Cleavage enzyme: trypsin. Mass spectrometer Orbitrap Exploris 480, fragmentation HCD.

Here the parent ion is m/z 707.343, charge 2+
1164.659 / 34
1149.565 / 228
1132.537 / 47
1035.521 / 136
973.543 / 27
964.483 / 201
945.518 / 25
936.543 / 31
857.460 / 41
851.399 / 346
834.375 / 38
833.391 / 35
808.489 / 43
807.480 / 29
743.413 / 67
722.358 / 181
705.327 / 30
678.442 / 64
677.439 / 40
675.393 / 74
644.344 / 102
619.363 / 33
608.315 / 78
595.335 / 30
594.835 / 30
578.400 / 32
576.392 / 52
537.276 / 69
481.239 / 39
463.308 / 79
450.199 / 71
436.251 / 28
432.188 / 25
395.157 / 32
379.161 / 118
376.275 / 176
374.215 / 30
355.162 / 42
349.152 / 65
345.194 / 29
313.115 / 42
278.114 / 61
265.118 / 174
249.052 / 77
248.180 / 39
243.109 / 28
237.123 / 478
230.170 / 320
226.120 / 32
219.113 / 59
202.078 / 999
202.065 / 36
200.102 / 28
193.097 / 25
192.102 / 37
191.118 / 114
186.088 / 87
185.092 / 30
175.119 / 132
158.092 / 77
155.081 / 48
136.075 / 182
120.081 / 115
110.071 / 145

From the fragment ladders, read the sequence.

With a charge of 2+, the precursor at m/z 707.343 amounts to 1412.671 Da as a neutral molecule.

The y-ion series, read from the C-terminus, with a start of 19.018 (water plus a proton):
y1 175.119: +156.101 = R
y3 374.215: +199.096 = a gap that fits A + Q (order open)
y4 537.276: +163.061 = Y
y5 608.315: +71.039 = A
y6 722.358: +114.043 = N
y7 851.399: +129.041 = E
y8 964.483: +113.084 = L/I
y9 1035.521: +71.038 = A
y10 1149.565: +114.044 = N
From the last y ion to the whole peptide (MH+): 264.11 = a gap that fits T + Y (order open)

The b ladder begins at 1.007 (a proton) and is read from the N-terminus:
b2 265.118: +264.111 = a gap that fits T + Y (order open)
b3 379.161: +114.043 = N
b4 450.199: +71.038 = A

These steps get as far as [264.111]NALENAY[199.096]R, leaving the gaps open. I and L are not distinguished.

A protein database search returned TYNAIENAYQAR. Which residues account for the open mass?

264.111 = TY (calculated 264.111)
199.096 = QA (calculated 199.096)
Its calculated mass is 1412.668 Da, and the precursor gives 1412.671.

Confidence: 99%
Peak labels: immonium Y (136.075); y1-17 (158.092); y1 (175.119); internal NA (186.088); internal QA (200.102); a2 (237.123); b2 (265.118); internal YN (278.114); internal YNA (349.152); y3 (374.215); b3 (379.161); b4-18 (432.188); b4 (450.199); y4 (537.276); y5 (608.315); y6-17 (705.327); y6 (722.358); y7-18 (833.391); y7-17 (834.375); y7 (851.399); y8 (964.483); y9 (1035.521); y10-17 (1132.537); y10 (1149.565)